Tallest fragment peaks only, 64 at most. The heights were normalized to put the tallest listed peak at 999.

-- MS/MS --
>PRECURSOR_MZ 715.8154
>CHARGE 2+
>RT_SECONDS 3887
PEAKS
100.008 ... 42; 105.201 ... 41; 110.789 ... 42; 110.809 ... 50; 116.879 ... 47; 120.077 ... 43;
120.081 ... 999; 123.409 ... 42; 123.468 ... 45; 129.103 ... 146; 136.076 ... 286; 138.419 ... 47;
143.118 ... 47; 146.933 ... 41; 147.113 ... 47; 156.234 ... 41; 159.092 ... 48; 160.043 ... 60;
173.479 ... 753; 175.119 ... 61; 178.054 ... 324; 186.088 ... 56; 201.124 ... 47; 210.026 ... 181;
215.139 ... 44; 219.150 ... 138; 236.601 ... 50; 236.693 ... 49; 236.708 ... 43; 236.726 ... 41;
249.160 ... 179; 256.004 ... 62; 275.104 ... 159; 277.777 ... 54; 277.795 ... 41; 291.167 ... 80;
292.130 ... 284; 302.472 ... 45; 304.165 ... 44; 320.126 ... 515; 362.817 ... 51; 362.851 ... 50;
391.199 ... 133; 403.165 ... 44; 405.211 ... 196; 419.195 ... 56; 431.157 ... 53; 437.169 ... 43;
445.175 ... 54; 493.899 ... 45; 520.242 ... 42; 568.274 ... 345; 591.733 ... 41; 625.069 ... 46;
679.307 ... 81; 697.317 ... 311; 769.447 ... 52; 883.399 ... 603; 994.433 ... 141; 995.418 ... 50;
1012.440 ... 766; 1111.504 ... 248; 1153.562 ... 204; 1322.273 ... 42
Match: N[Deamidated]GFVEWEYNGSK (98%)
Formula: C65H87N15O22
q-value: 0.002
Annotation:
120.081  F immonium
129.103  y1-H2O
136.076  Y immonium
147.113  y1
159.092  W immonium
291.167  y3
292.130  a3
304.165  int GFV
320.126  b3
391.199  a4
405.211  y4
419.195  b4
445.175  int EWE
568.274  y5
679.307  y6-H2O
697.317  y6
883.399  y7
994.433  y8-H2O
995.418  y8-NH3
1012.440  y8
1111.504  y9

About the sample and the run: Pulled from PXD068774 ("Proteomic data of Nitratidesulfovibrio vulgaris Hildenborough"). The sample material stems from Nitratidesulfovibrio vulgaris str. Hildenborough. The sample: strain: Hildenborough DSM 644; material: whole cell pellet; treatment: no sulfamethoxazole; dose: 0 µM; medium: hydrogen, acetate, sulfate; time: day 31, late stationary phase; extract: tryptic digest of crude extract. Peptides were produced with trypsin as the protease. Fragment spectra were generated by HCD and measured on Orbitrap Fusion.